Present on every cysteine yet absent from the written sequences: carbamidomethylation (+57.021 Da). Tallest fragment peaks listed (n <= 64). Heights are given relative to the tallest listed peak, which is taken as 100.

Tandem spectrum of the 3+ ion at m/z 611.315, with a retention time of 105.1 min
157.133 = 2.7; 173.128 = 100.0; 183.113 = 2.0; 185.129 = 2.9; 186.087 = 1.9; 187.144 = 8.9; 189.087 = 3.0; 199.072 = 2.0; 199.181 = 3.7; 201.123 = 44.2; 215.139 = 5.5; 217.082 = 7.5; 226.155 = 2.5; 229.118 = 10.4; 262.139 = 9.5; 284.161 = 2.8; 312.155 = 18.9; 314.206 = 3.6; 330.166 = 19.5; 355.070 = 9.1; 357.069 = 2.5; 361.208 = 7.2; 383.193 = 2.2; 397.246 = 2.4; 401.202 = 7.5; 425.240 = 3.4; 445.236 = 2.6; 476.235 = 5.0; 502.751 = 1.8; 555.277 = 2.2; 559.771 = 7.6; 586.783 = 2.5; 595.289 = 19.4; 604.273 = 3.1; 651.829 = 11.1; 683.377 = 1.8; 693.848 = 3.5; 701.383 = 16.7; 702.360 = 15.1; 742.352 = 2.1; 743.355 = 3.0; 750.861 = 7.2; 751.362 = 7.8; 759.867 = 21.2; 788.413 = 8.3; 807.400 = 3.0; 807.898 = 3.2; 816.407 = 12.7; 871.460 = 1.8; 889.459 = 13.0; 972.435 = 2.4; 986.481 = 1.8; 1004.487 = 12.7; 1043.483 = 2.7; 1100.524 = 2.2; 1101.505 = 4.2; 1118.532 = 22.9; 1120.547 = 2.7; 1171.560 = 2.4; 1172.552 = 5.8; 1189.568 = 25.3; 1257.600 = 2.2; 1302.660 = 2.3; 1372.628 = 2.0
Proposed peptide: SLIDTLANDTSPKDVDK
Conf.: near certain
Alternatives: none in contention
Elemental formula: C77H130N20O31
Monoisotopic mass: 1830.9211 Da
Matched intensity: 91%
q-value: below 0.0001
Order taken from the database: S1-L2, P12-K13, D16-K17
Marked peaks: 173.128 a2 | 201.123 b2 | 1189.568 y11 | 1118.532 y10 | 759.867 y14++ | 330.166 int. IDT | 595.289 y11++ | 312.155 int. IDT-H2O | 701.383 y6 | 702.360 y13++ | 889.459 y8 | 816.407 y15++ | 1004.487 y9 | 651.829 y12++ | 229.118 int. ID | 262.139 y2 | 187.144 int. TL-CO | 788.413 y7 | 751.362 y14-NH3++ | 559.771 y10++ | 217.082 int. DT | 401.202 int. DTLA | 361.208 y3 | 750.861 y14-H2O++ | 1172.552 y11-NH3 | 215.139 int. TL | 476.235 y4 | 1101.505 y10-NH3 | 314.206 b3 | 693.848 y13-NH3++ | 807.898 y15-NH3++ | 189.087 int. TS | 807.400 y15-H2O++ | 185.129 int. LA | 157.133 int. LA-CO | 445.236 y8++ | 226.155 int. PK | 1171.560 y11-H2O | 1302.660 y12 | 1100.524 y10-H2O | 555.277 int. PKDVD | 199.072 int. DT-H2O | 183.113 b2-H2O | 186.087 int. AN | 683.377 y6-H2O | 502.751 y9++ | 871.460 y8-H2O | 986.481 y9-H2O

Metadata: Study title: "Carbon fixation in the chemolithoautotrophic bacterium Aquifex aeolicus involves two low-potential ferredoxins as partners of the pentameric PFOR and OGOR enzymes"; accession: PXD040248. Sample: Aquifex aeolicus. Digestion enzyme: trypsin. Instrument: Q Exactive (fragmentation by HCD).